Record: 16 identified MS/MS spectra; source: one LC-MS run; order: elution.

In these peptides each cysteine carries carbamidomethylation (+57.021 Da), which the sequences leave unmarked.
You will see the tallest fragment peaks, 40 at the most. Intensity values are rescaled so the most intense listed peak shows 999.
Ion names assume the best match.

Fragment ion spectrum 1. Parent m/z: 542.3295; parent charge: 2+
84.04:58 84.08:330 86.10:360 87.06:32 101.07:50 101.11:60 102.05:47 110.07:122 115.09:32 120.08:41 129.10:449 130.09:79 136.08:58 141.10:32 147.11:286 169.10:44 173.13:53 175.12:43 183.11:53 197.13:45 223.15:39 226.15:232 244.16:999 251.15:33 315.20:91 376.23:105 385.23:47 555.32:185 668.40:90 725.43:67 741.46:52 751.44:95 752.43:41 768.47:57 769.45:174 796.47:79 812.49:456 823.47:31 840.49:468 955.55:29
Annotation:
y1 +K 147.11
y2 +P 244.16
y3 +A 315.20
b5 555.32
b6 +I 668.40
b7 +T 769.45
b7++ 385.23
b8 +A 840.49
y1-H2O 129.10
y1-NH3 130.09
y2-H2O 226.15
b7-H2O 751.44
b7-H2O++ 376.23
b8-NH3 823.47
a7 741.46
a8 812.49
internal AP-CO 141.10
internal AP 169.10
immonium E-H2O 84.04
immonium K-NH3 84.08
immonium L/I 86.10
immonium K 101.11
immonium E 102.05
Sequences that fit:
1. RVLGEITAPK (confident)

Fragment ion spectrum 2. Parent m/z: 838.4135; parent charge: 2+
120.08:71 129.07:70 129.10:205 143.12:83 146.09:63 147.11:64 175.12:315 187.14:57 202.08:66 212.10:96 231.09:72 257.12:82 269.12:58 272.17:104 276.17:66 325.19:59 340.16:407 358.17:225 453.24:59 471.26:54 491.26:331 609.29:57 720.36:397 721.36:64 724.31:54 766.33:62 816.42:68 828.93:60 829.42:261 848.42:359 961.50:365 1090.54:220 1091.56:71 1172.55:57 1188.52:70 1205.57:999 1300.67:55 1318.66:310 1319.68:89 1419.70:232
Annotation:
y1 +R 175.12
y2 +T 276.17
y4 +SQ 491.26
y6 +TQ 720.36
y7 +Q 848.42
y8 +L 961.50
y9 +E 1090.54
y10 +D 1205.57
y11 +I 1318.66
y12 +T 1419.70
b2 +AG 129.07
b3 +Q 257.12
b4 +T 358.17
b5 +I 471.26
b4-H2O 340.16
b5-H2O 453.24
Sequences that fit:
1. AGQTIDELQTQSQTR (confident)

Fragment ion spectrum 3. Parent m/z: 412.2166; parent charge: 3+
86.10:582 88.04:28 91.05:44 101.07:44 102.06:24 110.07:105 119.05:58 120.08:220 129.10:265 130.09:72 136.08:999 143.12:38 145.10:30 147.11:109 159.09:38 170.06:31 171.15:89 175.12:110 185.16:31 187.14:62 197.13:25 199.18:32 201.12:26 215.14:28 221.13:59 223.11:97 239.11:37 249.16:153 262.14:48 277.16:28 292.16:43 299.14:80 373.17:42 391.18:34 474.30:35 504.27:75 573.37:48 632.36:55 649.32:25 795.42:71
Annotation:
y1 +K 147.11
y2 +D 262.14
y3 +E 391.18
y4 +I 504.27
y5 +K 632.36
y6 +Y 795.42
y1-H2O 129.10
y1-NH3 130.09
y3-H2O 373.17
a2 299.14
internal YI-CO 249.16
internal YI 277.16
internal YK 292.16
immonium L/I 86.10
immonium D 88.04
immonium E 102.06
immonium Y 136.08
Sequences that fit:
1. YYIYKIEDK (confident)

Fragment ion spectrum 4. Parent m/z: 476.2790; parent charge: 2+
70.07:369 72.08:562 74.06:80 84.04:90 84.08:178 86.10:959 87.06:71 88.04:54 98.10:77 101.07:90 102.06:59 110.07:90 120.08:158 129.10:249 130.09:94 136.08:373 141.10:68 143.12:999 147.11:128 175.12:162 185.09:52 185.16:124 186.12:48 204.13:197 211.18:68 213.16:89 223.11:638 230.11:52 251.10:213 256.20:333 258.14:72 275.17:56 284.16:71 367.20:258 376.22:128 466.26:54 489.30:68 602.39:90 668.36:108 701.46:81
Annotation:
y1 +K 147.11
y2 +Q 275.17
y3 +T 376.22
y4 +L 489.30
y5 +L 602.39
y6 +V 701.46
b2 +SY 251.10
y1-H2O 129.10
y1-NH3 130.09
y2-NH3 258.14
a2 223.11
internal VL-CO 185.16
internal VL 213.16
internal TQ 230.11
immonium V 72.08
immonium T 74.06
immonium Q-NH3 84.04
immonium K-NH3 84.08
immonium L/I 86.10
immonium Q 101.07
immonium Y 136.08
Sequences that fit:
1. SYVLLTQK (confident)

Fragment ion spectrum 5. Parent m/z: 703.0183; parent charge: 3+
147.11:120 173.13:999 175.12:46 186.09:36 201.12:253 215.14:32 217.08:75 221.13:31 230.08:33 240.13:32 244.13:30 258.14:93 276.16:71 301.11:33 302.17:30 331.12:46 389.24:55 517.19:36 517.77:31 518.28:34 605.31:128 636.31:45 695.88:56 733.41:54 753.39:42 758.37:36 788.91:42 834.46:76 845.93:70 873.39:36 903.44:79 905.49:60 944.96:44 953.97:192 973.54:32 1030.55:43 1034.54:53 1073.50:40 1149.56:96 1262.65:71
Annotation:
y1 +K 147.11
y2 +E 276.16
y3 +I 389.24
y4 +E 518.28
y5 +S 605.31
y6 +K 733.41
y7 +T 834.46
y8 +A 905.49
y9 +E 1034.54
y9++ 517.77
y10 +D 1149.56
y11 +L 1262.65
y12++ +K 695.88
y13++ +D 753.39
y14++ +A 788.91
y15++ +N 845.93
y16++ +D 903.44
y17++ +T 953.97
y17+++ 636.31
b2 +SL 201.12
b3 +T 302.17
y2-H2O 258.14
y17-H2O++ 944.96
a2 173.13
internal NA 186.09
internal LT 215.14
internal TD 217.08
internal DN 230.08
internal DK 244.13
internal DNA 301.11
internal TDN 331.12
Sequences that fit:
1. SLTDNADKLDEATKSEIEK (confident)

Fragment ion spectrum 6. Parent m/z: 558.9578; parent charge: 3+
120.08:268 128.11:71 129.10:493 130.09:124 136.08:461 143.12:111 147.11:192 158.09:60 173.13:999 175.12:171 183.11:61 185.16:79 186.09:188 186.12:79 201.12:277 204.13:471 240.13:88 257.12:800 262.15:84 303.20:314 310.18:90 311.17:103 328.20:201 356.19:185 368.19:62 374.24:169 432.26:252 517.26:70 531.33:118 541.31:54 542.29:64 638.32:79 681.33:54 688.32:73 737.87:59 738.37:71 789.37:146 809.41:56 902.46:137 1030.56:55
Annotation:
y1 +K 147.11
y2 +Y 310.18
y5 +SQY 688.32
y6 +T 789.37
y7 +L 902.46
y8 +K 1030.56
y11++ +SDE 681.33
y12++ +L 737.87
b2 +TV 201.12
y1-H2O 129.10
y1-NH3 130.09
b2-H2O 183.11
a2 173.13
immonium Y 136.08
y12++ 13C 738.37
Sequences that fit:
1. TVLSDEKLTSQYYK (confident)

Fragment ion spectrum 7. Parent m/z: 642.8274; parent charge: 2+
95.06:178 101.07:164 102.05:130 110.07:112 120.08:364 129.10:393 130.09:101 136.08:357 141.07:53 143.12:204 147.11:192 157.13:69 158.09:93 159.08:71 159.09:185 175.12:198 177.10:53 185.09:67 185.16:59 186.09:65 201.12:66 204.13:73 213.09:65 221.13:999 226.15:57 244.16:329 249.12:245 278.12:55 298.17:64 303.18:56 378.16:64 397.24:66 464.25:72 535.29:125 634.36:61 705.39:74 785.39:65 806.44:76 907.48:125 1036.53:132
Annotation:
y1 +K 147.11
y2 +P 244.16
y4 +GY 464.25
y5 +A 535.29
y6 +V 634.36
y7 +A 705.39
y8 +T 806.44
y9 +T 907.48
y10 +E 1036.53
b2 +TF 249.12
b3 +E 378.16
y1-H2O 129.10
y1-NH3 130.09
y2-H2O 226.15
a2 221.13
immonium E 102.05
immonium F 120.08
immonium Y 136.08
Sequences that fit:
1. TFETTAVAGYPK (confident)

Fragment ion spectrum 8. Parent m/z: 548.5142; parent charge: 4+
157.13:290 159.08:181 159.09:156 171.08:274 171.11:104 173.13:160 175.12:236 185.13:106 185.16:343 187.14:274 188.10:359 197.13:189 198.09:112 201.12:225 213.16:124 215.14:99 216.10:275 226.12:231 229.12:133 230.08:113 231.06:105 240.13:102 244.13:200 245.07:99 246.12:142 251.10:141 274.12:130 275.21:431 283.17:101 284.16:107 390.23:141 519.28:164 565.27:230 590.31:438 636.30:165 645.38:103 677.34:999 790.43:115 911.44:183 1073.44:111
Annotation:
y2 +KK 275.21
y3 +D 390.23
y4 +E 519.28
y5 +A 590.31
y6 +S 677.34
y7 +L 790.43
b2 +NT 216.10
b2-H2O 198.09
a2 188.10
Sequences that fit:
1. NTLDDDEKGLADNLSAEDKK (probable)

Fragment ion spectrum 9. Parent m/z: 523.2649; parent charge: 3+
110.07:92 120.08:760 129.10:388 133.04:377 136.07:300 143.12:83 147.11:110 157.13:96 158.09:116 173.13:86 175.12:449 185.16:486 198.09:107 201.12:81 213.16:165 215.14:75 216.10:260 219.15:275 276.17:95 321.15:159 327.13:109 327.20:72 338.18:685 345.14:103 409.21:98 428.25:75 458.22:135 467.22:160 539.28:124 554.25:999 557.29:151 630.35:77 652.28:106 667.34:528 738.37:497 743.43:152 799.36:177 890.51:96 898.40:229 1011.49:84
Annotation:
y1 +R 175.12
y2 +Y 338.18
y3 +E 467.22
y4 +S 554.25
y5 +L 667.34
y6 +A 738.37
y7 +C 898.40
y8 +L 1011.49
b2 +VI 213.16
b3 +N 327.20
b4 +T 428.25
b5 +E 557.29
y1-NH3 158.09
y2-NH3 321.15
b5-H2O 539.28
a2 185.16
internal LS-CO 173.13
internal NT-H2O 198.09
internal LS 201.12
internal NT 216.10
internal NTE-H2O 327.13
internal NTE 345.14
internal INTE 458.22
immonium C(cam) 133.04
immonium Y 136.07
Sequences that fit:
1. VINTELCALSEYR (confident)

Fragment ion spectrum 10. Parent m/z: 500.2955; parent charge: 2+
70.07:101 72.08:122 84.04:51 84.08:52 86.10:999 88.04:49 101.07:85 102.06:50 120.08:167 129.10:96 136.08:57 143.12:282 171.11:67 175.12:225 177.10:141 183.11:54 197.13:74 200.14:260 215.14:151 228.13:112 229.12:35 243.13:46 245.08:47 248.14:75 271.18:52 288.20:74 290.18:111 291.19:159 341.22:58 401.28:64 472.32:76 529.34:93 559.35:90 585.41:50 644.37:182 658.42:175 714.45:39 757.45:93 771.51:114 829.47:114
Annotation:
y1 +R 175.12
y2 +I 288.20
y3 +L 401.28
y4 +Q 529.34
y5 +D 644.37
y6 +I 757.45
b2 +EL 243.13
y2-NH3 271.18
a1 102.06
a2 215.14
internal ID 229.12
immonium E-H2O 84.04
immonium L/I 86.10
immonium D 88.04
immonium Q 101.07
Sequences that fit:
1. ELIDQLIR (confident)

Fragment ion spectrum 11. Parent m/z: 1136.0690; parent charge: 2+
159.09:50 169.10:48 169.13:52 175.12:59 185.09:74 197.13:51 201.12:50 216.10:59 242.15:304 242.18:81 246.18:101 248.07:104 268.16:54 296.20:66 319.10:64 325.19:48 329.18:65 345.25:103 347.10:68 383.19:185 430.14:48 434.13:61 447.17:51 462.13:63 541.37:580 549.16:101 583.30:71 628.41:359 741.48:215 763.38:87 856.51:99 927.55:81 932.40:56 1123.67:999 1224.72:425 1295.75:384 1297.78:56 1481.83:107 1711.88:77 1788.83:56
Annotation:
y2 +VK 246.18
y3 +V 345.25
y5 +PV 541.37
y7 +LS 741.48
y8 +D 856.51
y9 +A 927.55
y11 +PV 1123.67
y12 +T 1224.72
y13 +A 1295.75
y14 +W 1481.83
y16 +DD 1711.88
b2 +LQ 242.15
b3 +S 329.18
internal PV-CO 169.13
internal SP 185.09
internal PV 197.13
internal LS 201.12
internal QS 216.10
internal SC 248.07
internal PVA 268.16
internal PVV 296.20
internal SCA 319.10
internal CAD 347.10
internal PVAD 383.19
internal SCAD 434.13
internal QSCA 447.17
internal CADD 462.13
internal PVADLS 583.30
immonium W 159.09
Sequences that fit:
1. LQSCADDWATPVADLSPVVVK (confident)

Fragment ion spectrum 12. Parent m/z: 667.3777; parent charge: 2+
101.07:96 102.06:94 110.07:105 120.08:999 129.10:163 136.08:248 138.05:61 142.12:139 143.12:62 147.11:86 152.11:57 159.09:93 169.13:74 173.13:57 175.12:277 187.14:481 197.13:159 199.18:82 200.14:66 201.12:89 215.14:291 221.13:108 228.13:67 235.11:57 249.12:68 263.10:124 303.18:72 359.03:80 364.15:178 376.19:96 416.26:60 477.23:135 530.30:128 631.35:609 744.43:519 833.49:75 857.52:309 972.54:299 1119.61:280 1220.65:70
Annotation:
y1 +R 175.12
y2 +Q 303.18
y3 +L 416.26
y4 +N 530.30
y5 +T 631.35
y6 +L 744.43
y7 +L 857.52
y8 +D 972.54
y9 +F 1119.61
b2 +LT 215.14
b4 +FD 477.23
b2-H2O 197.13
a2 187.14
internal NL-CO 200.14
internal TF-CO 221.13
internal NL 228.13
internal FD-CO 235.11
internal TF 249.12
internal FD 263.10
internal TFD 364.15
internal FDL 376.19
immonium Q 101.07
immonium F 120.08
Sequences that fit:
1. LTFDLLTNLQR (confident)

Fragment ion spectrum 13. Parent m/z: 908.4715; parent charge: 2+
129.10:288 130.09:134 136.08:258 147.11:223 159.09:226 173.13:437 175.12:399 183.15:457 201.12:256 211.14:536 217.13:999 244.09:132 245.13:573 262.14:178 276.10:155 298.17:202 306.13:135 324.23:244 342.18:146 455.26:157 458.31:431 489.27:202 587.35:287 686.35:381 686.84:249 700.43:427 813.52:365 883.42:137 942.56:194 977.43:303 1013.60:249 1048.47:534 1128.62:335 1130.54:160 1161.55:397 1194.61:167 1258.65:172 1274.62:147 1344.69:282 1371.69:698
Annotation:
y1 +K 147.11
y2 +D 262.14
y4 +NI 489.27
y8 977.43
y9 +A 1048.47
y10 +L 1161.55
y11 +L 1274.62
y12 +P 1371.69
y12++ 686.35
b2 +SL 201.12
b3 +P 298.17
y1-H2O 129.10
y1-NH3 130.09
a2 173.13
internal PLL 324.23
internal PFP 342.18
internal LPFP 455.26
Sequences that fit:
1. SLPFPLLACNVDNIDK (confident)

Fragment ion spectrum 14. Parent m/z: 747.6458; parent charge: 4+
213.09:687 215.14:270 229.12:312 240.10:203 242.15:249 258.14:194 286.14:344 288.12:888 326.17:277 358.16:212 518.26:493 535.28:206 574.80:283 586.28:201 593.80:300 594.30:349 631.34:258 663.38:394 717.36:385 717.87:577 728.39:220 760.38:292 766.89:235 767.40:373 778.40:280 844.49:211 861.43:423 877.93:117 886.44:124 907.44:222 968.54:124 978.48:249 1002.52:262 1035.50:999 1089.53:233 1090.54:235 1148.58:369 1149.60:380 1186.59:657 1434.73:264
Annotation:
y5 535.28
y6 +K 663.38
y7 +D 778.40
y8 +E 907.44
y9 +A 978.48
y10 +G 1035.50
y10++ 518.26
y11 +L 1148.58
y11++ 574.80
y12++ +I 631.34
y14++ +GD 717.36
y15++ +V 766.89
b3 +TAD 288.12
b8 886.44
b13++ 728.39
y27-H2O++ 1434.73
internal TL 215.14
internal DL 229.12
internal LQ 242.15
internal GDI 286.14
internal DLE 358.16
y14++ 13C 717.87
y15++ 13C 767.40
Sequences that fit:
1. TADLEEVKVTLQQVGDILGAEDKTASTR (probable)

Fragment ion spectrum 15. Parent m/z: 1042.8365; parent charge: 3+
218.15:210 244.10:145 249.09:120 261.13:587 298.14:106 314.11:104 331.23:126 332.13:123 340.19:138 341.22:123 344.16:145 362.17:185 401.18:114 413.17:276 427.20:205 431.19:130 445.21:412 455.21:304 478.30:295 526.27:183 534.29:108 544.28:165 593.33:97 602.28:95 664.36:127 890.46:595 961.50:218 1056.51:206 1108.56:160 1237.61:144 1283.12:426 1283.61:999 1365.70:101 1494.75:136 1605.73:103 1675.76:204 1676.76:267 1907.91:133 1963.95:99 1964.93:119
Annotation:
y2 +AK 218.15
y3 +L 331.23
y4 +F 478.30
y5 +D 593.33
y6 +A 664.36
y8 +PE 890.46
y9 +A 961.50
y10 +F 1108.56
y11 +E 1237.61
y12 +K 1365.70
y13 +E 1494.75
y17 1963.95
b2 +LM[+15.9949] 261.13
b3 +T 362.17
b3-H2O 344.16
b4-H2O 445.21
b5-H2O 544.28
internal M[+15.9949]T 249.09
internal APE 298.14
internal PLE 340.19
internal PEAD 413.17
internal PLED 455.21
internal PLEDF 602.28
Sequences that fit:
1. LM[+15.9949]TTVPLEDFGPWEEKEFAPEADFLAK (confident)

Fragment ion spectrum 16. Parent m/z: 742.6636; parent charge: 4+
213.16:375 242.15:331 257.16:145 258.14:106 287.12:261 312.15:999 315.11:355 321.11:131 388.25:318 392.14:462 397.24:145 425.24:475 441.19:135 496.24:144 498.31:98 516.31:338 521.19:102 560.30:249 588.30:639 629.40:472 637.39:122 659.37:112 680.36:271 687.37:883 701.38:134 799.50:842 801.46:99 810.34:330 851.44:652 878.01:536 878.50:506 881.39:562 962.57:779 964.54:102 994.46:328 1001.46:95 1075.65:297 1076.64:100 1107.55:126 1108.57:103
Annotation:
y3 +LQK 388.25
y4 +Q 516.31
y5 +I 629.40
y7 +GL 799.50
y8 +Y 962.57
y9 +L 1075.65
y16++ 878.01
b2 +IV 213.16
b6 637.39
y2-H2O 257.16
y2-NH3 258.14
internal PVD 312.15
internal PGC 315.11
internal PVDI 425.24
internal PPTAE 496.24
internal PVDIY 588.30
internal PVDIYV 687.37
Sequences that fit:
1. IVPVDIYVPGCPPTAEALLYGLIQLQK (probable)

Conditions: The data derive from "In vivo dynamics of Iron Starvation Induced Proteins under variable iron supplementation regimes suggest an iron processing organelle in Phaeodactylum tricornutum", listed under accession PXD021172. The sample is from Phaeodactylum tricornutum. Sample conditions: material: cells. Proteins were subjected to digestion with trypsin. MS instrument: Q Exactive Plus.